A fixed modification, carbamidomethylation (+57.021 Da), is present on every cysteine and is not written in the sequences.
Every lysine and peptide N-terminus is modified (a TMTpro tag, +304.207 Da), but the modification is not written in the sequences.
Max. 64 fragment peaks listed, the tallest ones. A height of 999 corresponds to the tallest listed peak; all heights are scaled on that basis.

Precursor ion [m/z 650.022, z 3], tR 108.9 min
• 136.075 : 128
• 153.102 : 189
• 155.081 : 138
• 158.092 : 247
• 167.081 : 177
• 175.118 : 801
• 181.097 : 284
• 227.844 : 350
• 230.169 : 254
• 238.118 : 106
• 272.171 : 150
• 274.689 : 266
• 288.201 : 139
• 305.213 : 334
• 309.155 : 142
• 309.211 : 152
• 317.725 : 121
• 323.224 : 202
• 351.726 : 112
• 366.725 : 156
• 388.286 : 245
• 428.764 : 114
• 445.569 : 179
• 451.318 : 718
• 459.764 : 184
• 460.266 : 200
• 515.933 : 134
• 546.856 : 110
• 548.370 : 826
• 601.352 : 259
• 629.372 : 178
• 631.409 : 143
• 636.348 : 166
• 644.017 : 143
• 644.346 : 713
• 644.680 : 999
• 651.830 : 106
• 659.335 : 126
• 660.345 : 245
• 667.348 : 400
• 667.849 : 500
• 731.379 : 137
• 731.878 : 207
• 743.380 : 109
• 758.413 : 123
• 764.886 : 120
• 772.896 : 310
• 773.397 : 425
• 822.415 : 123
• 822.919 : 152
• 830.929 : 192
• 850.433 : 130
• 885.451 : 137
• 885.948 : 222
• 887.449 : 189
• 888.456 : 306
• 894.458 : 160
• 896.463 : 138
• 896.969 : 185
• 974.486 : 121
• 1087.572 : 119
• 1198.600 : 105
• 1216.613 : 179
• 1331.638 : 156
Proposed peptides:
#1 RRDELSEEINNLR, almost certain, 99%
Chemical formula: C74[13C]7H139N25[15N]2O28 | Bond coverage: 9 of 12 | Source protein: Retrotransposon-derived protein PEG10 (PEG10, Q86TG7) | Location: 5-17 | Organism: Homo sapiens | Order taken from the database: R1-R2, I9-N11
Ions assigned:
- 644.680: p-17^3 13C
- 175.118: y1
- 644.346: p-17^3
- 305.213: whole tag
- 158.092: y1-17
- 660.345: b8^2
- 830.929: b11^2
- 887.449: y7
- 1216.613: y10
- 629.372: y5
- 366.725: b3^2
- 1331.638: y11
- 822.919: b11-17^2 13C
- 309.211: b2^2
- 644.017: p-18^3
- 288.201: y2
- 758.413: y6
- 822.415: b11-17^2
- 974.486: y8
- 1087.572: y9
- 651.830: b8-17^2
- 1198.600: y10-18

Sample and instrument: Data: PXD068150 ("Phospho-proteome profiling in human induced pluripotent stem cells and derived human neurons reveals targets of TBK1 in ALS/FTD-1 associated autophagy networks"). Sample organism: Homo sapiens. The sample: method: TMTpro 18-plex, Orbitrap HCD MS2. enzyme=trypsin. Fragmentation by HCD.